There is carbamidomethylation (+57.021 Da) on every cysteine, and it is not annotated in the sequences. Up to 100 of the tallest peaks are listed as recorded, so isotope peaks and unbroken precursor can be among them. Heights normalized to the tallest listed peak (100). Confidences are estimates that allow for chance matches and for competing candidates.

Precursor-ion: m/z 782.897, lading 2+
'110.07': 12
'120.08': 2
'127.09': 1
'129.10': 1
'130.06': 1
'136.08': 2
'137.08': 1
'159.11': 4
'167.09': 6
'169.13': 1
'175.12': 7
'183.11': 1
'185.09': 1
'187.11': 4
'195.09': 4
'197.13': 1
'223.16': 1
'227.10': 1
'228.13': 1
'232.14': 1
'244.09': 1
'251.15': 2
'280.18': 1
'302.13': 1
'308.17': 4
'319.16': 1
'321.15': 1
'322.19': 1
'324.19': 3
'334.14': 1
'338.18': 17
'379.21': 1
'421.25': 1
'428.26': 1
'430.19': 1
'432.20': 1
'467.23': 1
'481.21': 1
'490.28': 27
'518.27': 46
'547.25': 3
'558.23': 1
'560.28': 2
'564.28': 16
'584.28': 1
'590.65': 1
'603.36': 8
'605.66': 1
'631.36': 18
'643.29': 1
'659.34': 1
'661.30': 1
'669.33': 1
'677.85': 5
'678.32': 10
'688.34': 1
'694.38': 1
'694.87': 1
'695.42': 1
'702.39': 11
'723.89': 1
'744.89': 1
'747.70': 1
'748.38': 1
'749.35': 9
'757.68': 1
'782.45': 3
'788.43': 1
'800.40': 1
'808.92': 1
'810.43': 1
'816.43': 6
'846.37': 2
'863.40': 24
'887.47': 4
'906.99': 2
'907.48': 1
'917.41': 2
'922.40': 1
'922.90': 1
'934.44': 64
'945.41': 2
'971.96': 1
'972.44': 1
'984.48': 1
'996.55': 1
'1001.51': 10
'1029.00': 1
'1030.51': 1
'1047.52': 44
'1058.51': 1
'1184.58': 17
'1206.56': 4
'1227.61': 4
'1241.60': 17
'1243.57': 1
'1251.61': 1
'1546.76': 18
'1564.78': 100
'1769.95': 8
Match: (-17.03)-QVIGHLANANPEYR (99%)
Modifications: cyclisation to pyroglutamate on the N-terminus
Molecular formula: C69H105N21O21
Bonds covered: 12 of 13
Order not fixed by the main ion series: Q1-V2
Identified fragments:
prec+ 1564.78
y8+ 934.44
b5+ 518.27
y9+ 1047.52
a5+ 490.28
y7+ 863.40
b6+ 631.36
y10+ 1184.58
y11+ 1241.60
y2+ 338.18
y4+ 564.28
H immonium 110.07
b7+ 702.39
b10+ 1001.51
y5+ 678.32
y6+ 749.35
a6+ 603.36
y1+ 175.12
internal-GH-CO 167.09
b8+ 816.43
y12++ 677.85
b9+ 887.47
internal-IGH 308.17
internal-GH 195.09
b12+ 1227.61
y4-NH3+ 547.25
b3+ 324.19
Y immonium 136.08
y8-NH3+ 917.41
internal-HL 251.15
y7-NH3+ 846.37
internal-HL-CO 223.16
y5-NH3+ 661.30
y2-NH3+ 321.15
internal-GHLA 379.21
internal-PE 227.10
internal-HLA 322.19
y3+ 467.23
y12-NH3++ 669.33
y10-NH3++ 584.28
internal-IGHL 421.25
a2+ 183.11
Y immonium 13C 137.08
y7++ 432.20

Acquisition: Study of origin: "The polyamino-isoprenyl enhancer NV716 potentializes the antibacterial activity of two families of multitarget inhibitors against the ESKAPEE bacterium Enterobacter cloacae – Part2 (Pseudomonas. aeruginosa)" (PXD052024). The sample comes from Pseudomonas aeruginosa BWHPSA046. Recorded for this sample: strain: PAO1; material: total cell lysate; extract: streptavidin enrichment of desthiobiotin-clicked proteins. The peptides come from proteins digested with trypsin. The experiment used Q Exactive Plus as its mass spectrometer. Multiply charged fragments may be listed at their singly charged m/z, since the data were charge-deconvoluted.